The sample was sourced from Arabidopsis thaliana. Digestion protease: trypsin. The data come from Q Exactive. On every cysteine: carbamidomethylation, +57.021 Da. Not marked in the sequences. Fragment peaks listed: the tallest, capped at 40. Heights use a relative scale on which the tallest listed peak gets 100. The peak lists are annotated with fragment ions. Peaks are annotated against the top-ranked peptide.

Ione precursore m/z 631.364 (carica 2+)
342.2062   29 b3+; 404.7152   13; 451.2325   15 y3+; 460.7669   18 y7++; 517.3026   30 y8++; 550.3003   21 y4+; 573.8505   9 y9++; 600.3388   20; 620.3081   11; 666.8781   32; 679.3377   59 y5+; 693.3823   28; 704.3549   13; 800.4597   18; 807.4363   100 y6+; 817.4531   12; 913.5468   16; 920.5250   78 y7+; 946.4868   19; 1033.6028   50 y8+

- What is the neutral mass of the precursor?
  Result 1260.713 Da; calc: (m/z − 1.00728) × 2.

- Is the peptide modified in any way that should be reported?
  No, nothing to report.

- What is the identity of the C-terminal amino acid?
  R (arginine).

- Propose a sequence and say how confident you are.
  #1 DILLKEVFER, firm, 99%